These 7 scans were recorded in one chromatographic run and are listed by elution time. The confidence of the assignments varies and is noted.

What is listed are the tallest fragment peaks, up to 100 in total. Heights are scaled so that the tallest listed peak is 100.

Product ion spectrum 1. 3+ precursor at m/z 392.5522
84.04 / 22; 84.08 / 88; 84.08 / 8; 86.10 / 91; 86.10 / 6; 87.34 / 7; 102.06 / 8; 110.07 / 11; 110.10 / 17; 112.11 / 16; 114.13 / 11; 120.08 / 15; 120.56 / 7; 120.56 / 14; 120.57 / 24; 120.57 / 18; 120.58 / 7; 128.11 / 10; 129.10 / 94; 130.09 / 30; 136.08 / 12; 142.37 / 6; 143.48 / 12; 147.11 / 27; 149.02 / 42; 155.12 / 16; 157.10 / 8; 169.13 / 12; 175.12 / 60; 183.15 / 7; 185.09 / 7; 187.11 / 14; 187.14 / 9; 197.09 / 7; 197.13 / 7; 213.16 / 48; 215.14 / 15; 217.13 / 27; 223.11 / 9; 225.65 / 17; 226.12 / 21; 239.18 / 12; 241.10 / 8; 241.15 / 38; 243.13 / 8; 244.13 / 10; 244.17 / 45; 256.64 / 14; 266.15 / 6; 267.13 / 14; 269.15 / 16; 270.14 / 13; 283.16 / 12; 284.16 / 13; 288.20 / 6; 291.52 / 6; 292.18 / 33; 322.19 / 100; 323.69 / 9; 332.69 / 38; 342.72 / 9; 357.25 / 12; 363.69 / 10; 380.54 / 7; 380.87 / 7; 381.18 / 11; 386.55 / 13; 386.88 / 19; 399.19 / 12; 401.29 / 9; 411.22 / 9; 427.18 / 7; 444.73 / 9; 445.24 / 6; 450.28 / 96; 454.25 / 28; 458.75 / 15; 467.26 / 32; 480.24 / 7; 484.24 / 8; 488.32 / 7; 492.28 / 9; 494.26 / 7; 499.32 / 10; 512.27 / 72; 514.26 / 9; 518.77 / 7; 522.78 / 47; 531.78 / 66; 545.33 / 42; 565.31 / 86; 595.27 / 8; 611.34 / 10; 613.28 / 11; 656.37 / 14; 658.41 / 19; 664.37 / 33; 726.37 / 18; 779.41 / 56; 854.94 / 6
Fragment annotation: 175.12 [y1] | 322.19 [y2] | 450.28 [y3] | 225.65 [y3^2] | 565.31 [y4] | 283.16 [y4^2] | 664.37 [y5] | 332.69 [y5^2] | 779.41 [y6] | 454.25 [y7^2] | 518.77 [y8^2] | 269.15 [b2] | 512.27 [b4] | 256.64 [b4^2] | 611.34 [b5] | 726.37 [b6] | 363.69 [b6^2] | 217.13 [y3-17^2] | 323.69 [y5-18^2] | 494.26 [b4-18] | 112.11 [a1] | 241.15 [a2] | 386.55 [precursor-18^3] | 244.13 [internal KD] | 84.04 [imm(E-18)] | 84.08 [imm(K-17)] | 86.10 [imm(L/I)] | 102.06 [imm(E)] | 120.08 [imm(F)] | 386.88 [precursor-18^3 iso1]
Best candidate: [Delta:H(2)C(2)]-LEKDVDKFR (prob. 65%)

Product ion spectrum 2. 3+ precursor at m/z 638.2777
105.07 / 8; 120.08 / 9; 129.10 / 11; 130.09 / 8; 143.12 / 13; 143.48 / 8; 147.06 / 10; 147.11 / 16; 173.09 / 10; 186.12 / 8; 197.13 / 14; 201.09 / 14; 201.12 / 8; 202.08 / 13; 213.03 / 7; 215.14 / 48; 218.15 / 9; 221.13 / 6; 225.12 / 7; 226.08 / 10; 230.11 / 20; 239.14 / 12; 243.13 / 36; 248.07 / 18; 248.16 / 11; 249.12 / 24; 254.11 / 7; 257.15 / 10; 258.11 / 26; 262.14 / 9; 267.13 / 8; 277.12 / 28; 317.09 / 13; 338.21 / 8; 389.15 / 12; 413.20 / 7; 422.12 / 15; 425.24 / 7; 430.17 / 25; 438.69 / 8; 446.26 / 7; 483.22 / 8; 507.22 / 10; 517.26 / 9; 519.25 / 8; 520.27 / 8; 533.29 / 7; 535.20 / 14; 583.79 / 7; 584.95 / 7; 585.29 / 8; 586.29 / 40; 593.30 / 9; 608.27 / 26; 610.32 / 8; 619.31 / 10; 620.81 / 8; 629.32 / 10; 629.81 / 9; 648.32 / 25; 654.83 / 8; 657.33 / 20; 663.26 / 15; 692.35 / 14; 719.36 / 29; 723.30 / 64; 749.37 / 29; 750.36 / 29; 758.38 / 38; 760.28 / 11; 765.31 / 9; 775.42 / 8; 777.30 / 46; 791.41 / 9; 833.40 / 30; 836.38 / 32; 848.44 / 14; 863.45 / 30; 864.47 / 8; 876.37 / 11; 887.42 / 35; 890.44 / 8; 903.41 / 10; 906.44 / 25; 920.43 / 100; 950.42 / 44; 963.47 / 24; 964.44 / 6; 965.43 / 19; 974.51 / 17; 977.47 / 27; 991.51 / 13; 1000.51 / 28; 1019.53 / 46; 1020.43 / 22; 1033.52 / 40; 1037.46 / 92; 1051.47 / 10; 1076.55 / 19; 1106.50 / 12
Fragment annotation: 147.11 [y1] | 218.15 [y2] | 507.22 [y4] | 608.27 [y5] | 723.30 [y6] | 836.38 [y7] | 950.42 [y8] | 1037.46 [y9] | 248.07 [b2] | 422.12 [b3] | 535.20 [b4] | 663.26 [b5] | 777.30 [b6] | 876.37 [b7] | 129.10 [y1-18] | 130.09 [y1-17] | 201.12 [y2-17] | 1020.43 [y9-17] | 760.28 [b6-17]
Best candidate: SC[Carbamidomethyl]C[Propionamide]IQNVSNLDTC[Carbamidomethyl]EAK (prob. 90%)
Mods: carbamidomethylation on C2, propionamide on C3 and carbamidomethylation on C13
Chemical formula: C74H125N23O30S3
Mass error: -0.6 ppm
Cleavages seen: 13 of 15
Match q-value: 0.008
Species: Caenorhabditis elegans
Order not fixed by the main ion series: S1-C2, C13-E14

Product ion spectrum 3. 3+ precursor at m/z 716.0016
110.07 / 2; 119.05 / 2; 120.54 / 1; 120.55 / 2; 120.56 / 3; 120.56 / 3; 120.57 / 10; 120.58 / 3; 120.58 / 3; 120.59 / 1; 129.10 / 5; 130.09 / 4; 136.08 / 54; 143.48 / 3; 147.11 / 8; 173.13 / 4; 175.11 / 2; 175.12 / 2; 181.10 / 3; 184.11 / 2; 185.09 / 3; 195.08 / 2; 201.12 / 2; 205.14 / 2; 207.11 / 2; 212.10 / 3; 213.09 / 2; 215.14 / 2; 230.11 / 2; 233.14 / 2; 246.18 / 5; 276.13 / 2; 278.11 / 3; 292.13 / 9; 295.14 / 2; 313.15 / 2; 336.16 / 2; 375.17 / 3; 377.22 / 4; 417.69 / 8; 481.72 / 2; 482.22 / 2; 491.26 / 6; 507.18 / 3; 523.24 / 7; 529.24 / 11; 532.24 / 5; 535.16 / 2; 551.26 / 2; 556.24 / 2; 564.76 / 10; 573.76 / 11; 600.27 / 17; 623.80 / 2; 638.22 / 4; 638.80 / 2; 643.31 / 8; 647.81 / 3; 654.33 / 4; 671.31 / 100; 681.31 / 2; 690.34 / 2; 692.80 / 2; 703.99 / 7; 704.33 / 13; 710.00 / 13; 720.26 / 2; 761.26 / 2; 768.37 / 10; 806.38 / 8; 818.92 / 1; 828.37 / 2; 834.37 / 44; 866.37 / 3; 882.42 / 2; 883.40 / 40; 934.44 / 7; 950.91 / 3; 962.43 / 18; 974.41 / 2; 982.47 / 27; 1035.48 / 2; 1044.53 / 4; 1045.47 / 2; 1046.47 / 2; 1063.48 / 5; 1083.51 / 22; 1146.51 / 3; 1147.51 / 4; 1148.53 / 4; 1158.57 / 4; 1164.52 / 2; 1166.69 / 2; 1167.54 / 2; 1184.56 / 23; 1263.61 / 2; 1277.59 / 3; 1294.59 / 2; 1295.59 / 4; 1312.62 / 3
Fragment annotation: 147.11 [y1] | 246.18 [y2] | 377.22 [y3] | 491.26 [y4] | 654.33 [y5] | 768.37 [y6] | 883.40 [y7] | 982.47 [y8] | 1083.51 [y9] | 1184.56 [y10] | 1312.62 [y11] | 529.24 [b4] | 600.27 [b5] | 671.31 [b6] | 336.16 [b6^2] | 834.37 [b7] | 417.69 [b7^2] | 962.43 [b8] | 481.72 [b8^2] | 1063.48 [b9] | 532.24 [b9^2] | 1164.52 [b10] | 1263.61 [b11] | 828.37 [b14^2] | 950.91 [b16^2] | 129.10 [y1-18] | 130.09 [y1-17] | 866.37 [y7-17] | 1167.54 [y10-17] | 1295.59 [y11-17] | 647.81 [y11-18^2] | 292.13 [b5-17^2] | 1045.47 [b9-18] | 523.24 [b9-18^2] | 1146.51 [b10-18] | 573.76 [b10-18^2] | 643.31 [a6] | 806.38 [a7] | 1035.48 [a9] | 173.13 [internal TV-28] | 201.12 [internal TV] | 212.10 [internal QT-18] | 230.11 [internal QT] | 278.11 [internal NY] | 507.18 [internal DNYN] | 136.08 [imm(Y)] | 482.22 [b8^2 iso1] | 1046.47 [b9-18 iso1] | 1147.51 [b10-18 iso1]
Best candidate: RE[Carbamidomethyl]ADAAYQTTVDNYNMVK (prob. 30%) or READ[Carbamidomethyl]AAYQTTVDNYNMVK (prob. 30%) or [Carbamidomethyl]-READAAYQTTVDNYNMVK (prob. 10%)
The site of the modification is ambiguous.

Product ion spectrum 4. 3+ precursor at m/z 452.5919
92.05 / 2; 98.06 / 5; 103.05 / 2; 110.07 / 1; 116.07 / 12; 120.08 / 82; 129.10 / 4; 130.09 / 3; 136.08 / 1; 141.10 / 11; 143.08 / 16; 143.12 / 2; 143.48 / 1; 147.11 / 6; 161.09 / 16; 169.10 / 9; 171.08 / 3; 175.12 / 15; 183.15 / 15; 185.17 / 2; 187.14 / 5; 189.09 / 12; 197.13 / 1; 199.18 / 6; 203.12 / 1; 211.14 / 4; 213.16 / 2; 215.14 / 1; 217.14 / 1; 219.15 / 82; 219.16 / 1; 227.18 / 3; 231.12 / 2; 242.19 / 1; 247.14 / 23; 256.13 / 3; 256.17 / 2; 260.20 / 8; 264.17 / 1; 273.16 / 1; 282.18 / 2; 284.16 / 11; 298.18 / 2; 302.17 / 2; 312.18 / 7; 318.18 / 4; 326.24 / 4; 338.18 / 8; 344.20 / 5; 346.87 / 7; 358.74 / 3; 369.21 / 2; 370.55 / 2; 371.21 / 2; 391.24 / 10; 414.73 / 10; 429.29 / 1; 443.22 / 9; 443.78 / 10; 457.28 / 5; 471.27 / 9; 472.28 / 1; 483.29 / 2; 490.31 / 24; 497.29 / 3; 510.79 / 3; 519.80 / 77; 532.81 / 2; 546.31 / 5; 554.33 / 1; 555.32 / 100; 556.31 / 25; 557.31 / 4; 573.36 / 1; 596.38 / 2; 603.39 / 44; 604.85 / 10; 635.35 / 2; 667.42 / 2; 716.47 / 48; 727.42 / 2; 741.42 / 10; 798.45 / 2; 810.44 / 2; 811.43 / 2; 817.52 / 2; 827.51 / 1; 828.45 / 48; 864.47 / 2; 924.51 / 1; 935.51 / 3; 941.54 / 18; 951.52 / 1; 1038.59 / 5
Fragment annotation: 175.12 [y1] | 312.18 [y2] | 443.22 [y3] | 741.42 [y5] | 371.21 [y5^2] | 828.45 [y6] | 414.73 [y6^2] | 941.54 [y7] | 471.27 [y7^2] | 1038.59 [y8] | 519.80 [y8^2] | 346.87 [y8^3] | 555.32 [y9^2] | 370.55 [y9^3] | 604.85 [y10^2] | 247.14 [b2] | 318.18 [b3] | 810.44 [y6-18] | 811.43 [y6-17] | 924.51 [y7-17] | 510.79 [y8-18^2] | 546.31 [y9-18^2] | 219.15 [a2] | 141.10 [internal AP-28] | 169.10 [internal AP] | 183.15 [internal PI-28] | 211.14 [internal PI] | 273.16 [internal SK[Carbamidomethyl]] | 282.18 [internal API] | 298.18 [internal PIS] | 369.21 [internal APIS] | 483.29 [internal PISK[Carbamidomethyl]] | 596.38 [internal PISK[Carbamidomethyl]L] | 727.42 [internal PISK[Carbamidomethyl]LM] | 110.07 [imm(H)] | 120.08 [imm(F)]
Best candidate: FVAPISK[Carbamidomethyl]LMHR (prob. 75%)

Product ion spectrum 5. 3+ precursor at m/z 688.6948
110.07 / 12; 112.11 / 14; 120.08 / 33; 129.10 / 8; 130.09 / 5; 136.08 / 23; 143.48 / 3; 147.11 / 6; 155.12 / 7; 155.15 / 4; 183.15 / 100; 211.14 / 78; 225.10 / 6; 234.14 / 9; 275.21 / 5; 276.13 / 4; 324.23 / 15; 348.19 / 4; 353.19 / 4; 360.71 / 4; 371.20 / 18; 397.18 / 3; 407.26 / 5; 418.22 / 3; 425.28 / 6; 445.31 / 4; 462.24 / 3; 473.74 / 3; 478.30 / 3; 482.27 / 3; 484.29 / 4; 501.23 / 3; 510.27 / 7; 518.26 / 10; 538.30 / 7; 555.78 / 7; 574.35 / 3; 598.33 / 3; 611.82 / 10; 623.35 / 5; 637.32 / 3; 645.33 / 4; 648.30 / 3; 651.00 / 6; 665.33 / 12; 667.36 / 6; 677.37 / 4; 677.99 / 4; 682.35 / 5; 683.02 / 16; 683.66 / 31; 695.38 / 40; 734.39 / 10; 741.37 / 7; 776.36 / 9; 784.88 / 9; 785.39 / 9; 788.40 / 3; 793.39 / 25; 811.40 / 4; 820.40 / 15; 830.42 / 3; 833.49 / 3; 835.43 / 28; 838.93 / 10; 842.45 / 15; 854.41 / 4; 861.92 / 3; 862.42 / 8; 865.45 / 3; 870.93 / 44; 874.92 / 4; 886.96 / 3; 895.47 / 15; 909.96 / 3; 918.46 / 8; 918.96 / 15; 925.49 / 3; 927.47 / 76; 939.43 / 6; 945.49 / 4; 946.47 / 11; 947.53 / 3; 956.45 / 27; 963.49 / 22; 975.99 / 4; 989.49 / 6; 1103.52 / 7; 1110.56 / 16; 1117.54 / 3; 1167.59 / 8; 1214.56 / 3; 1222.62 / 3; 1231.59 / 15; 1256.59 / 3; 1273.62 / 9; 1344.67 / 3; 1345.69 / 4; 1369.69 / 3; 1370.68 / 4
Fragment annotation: 147.11 [y1] | 234.14 [y2] | 371.20 [y3] | 484.29 [y4] | 598.33 [y5] | 695.38 [y6] | 348.19 [y6^2] | 842.45 [y7] | 989.49 [y8] | 1117.54 [y9] | 1231.59 [y10] | 1344.67 [y11] | 741.37 [y12^2] | 784.88 [y13^2] | 820.40 [y14^2] | 870.93 [y15^2] | 927.47 [y16^2] | 211.14 [b2] | 324.23 [b3] | 425.28 [b4] | 360.71 [b7^2] | 833.49 [b8] | 947.53 [b9] | 538.30 [b10^2] | 1222.62 [b11] | 611.82 [b11^2] | 1369.69 [b12] | 129.10 [y1-18] | 130.09 [y1-17] | 353.19 [y3-18] | 677.37 [y6-18] | 925.49 [y8-64] | 1167.59 [y10-64] | 1214.56 [y10-17] | 788.40 [y14-64^2] | 811.40 [y14-18^2] | 861.92 [y15-18^2] | 862.42 [y15-17^2] | 895.47 [y16-64^2] | 918.46 [y16-18^2] | 918.96 [y16-17^2] | 407.26 [b4-18] | 478.30 [b5-18] | 838.93 [b15-17^2] | 112.11 [a1] | 183.15 [a2] | 667.36 [precursor-64^3] | 683.02 [precursor-17^3] | 225.10 [internal SH] | 397.18 [internal TASH] | 462.24 [internal PNIH] | 110.07 [imm(H)] | 120.08 [imm(F)] | 785.39 [y13^2 iso1]
Best candidate: [Delta:H(2)C(2)]-LALTASHINQM[Oxidation]FPNIHSK (prob. 60%)

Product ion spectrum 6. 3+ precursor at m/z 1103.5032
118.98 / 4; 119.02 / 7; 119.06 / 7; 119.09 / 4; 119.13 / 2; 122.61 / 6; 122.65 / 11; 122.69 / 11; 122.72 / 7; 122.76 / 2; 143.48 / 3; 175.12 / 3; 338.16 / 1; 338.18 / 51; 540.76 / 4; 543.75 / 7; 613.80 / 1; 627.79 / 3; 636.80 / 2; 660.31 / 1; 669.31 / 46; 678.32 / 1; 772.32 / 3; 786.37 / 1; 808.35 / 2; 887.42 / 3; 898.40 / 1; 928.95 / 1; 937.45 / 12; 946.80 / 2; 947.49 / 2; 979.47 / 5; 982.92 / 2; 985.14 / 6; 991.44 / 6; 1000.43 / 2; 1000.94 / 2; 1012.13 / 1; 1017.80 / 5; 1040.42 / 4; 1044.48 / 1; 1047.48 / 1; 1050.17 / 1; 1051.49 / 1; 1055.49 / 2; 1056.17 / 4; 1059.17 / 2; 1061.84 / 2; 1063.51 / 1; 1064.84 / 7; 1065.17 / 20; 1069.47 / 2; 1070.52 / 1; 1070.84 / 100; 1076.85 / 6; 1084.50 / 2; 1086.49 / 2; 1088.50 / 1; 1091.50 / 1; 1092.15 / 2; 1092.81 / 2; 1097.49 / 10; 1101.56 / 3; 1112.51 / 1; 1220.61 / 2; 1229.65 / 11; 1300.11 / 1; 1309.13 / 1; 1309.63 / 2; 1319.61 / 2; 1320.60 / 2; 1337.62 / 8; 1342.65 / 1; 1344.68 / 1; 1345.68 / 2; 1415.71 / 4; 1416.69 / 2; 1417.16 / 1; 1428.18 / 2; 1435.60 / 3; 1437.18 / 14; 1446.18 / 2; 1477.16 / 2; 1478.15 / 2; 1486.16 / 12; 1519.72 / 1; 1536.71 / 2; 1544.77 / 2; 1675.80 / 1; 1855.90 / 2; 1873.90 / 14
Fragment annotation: 175.12 [y1] | 338.18 [y2] | 786.37 [y6] | 887.42 [y7] | 1101.56 [y9] | 1229.65 [y10] | 1344.68 [y11] | 1415.71 [y12] | 1544.77 [y13] | 1675.80 [y14] | 1873.90 [y16] | 937.45 [y16^2] | 1017.80 [y26^3] | 772.32 [b7] | 1086.49 [b10] | 543.75 [b10^2] | 627.79 [b12^2] | 1435.60 [b13] | 982.92 [b18^2] | 1040.42 [b19^2] | 1486.16 [b27^2] | 1855.90 [y16-18] | 928.95 [y16-17^2] | 1069.47 [b10-17] | 1337.62 [b13-98] | 669.31 [b13-98^2] | 808.35 [b15-18^2] | 898.40 [b17-98^2] | 991.44 [b19-98^2] | 1055.49 [b20-98^2] | 1437.18 [b27-98^2] | 1477.16 [b27-18^2] | 1070.84 [precursor-98^3] | 1097.49 [precursor-18^3] | 1345.68 [y11 iso1]
Best candidate: AADDRNETGRPAT[Phospho]PTMEADKTLTSVFDYR (prob. 99%)
Mods: phosphorylation on T13
Chemical formula: C135H215N40O53PS
Mass error: +1.8 ppm
Cleavages seen: 15 of 28
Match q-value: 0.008
Species: Caenorhabditis elegans
Order not fixed by the main ion series: A1-D3, D4-E7, T8-R10, P11-A12, P14-T15, T21-L22, S24-D27

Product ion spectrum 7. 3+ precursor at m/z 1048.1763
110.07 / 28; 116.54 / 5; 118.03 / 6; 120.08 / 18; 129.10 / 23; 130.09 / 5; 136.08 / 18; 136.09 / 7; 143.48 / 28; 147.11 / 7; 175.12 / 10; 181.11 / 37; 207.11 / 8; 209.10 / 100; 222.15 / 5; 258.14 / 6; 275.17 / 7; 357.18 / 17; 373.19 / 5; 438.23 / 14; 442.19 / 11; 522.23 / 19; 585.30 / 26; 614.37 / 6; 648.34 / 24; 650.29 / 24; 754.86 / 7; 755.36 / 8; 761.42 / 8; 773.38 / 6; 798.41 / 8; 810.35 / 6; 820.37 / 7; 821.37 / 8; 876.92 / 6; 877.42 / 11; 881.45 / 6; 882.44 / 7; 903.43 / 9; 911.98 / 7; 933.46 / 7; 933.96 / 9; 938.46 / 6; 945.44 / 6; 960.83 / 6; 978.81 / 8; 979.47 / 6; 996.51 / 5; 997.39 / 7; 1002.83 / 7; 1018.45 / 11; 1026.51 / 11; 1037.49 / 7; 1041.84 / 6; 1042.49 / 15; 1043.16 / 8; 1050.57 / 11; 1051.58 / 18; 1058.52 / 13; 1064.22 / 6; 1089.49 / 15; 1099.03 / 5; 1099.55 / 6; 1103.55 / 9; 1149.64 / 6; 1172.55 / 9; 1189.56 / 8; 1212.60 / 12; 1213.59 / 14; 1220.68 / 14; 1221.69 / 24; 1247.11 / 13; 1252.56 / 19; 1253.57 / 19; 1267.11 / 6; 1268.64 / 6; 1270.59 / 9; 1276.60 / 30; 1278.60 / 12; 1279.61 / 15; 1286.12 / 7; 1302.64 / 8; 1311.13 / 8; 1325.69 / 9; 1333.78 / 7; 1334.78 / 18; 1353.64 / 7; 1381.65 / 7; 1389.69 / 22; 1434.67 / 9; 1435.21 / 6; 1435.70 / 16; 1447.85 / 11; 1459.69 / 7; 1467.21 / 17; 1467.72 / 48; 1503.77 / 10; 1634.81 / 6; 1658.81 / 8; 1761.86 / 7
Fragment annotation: 147.11 [y1] | 275.17 [y2] | 438.23 [y3] | 585.30 [y4] | 798.41 [y6] | 945.44 [y7] | 1058.52 [y8] | 1189.56 [y9] | 1276.60 [y10] | 1389.69 [y11] | 1761.86 [y14] | 881.45 [y14^2] | 1467.21 [y25^2] | 209.10 [b2] | 522.23 [b5] | 650.29 [b6] | 903.43 [b9] | 1018.45 [b10] | 1089.49 [b11] | 1252.56 [b12] | 754.86 [b14^2] | 820.37 [b15^2] | 876.92 [b16^2] | 933.46 [b17^2] | 1042.49 [b19^2] | 1099.03 [b20^2] | 1172.55 [b21^2] | 129.10 [y1-18] | 130.09 [y1-17] | 258.14 [y2-17] | 1212.60 [y10-64] | 1325.69 [y11-64] | 1435.21 [y25-64^2] | 1270.59 [b23-17^2] | 181.11 [a2] | 1026.51 [precursor-64^3] | 1041.84 [precursor-18^3] | 373.19 [internal QML] | 442.19 [internal PTDQ] | 110.07 [imm(H)] | 120.08 [imm(F)] | 136.08 [imm(Y)] | 755.36 [b14^2 iso1] | 877.42 [b16^2 iso1] | 933.96 [b17^2 iso1] | 1213.59 [y10-64 iso1] | 1253.57 [b12 iso1] | 1467.72 [y25^2 iso1]
Best candidate: HAPTDQPGVDAYKQMLISMLM[Oxidation]NVFYQK picked at isotope +1 (prob. 99%)
Mods: oxidation on M21
Chemical formula: C140H217N35O41S3
Cleavages seen: 20 of 26
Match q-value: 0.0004
Species: Caenorhabditis elegans
Order not fixed by the main ion series: H1-A2, P3-D5, P7-V9, N22-V23

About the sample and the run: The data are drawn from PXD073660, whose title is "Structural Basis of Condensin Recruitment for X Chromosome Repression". Sample organism: Caenorhabditis elegans. Sample details: treatment: BS3 cross-linking; dose: 0.5 mM BS3; extract: in-gel trypsin digest of cross-linked bands. The sample was digested using trypsin. Spectrometer: Orbitrap Ascend.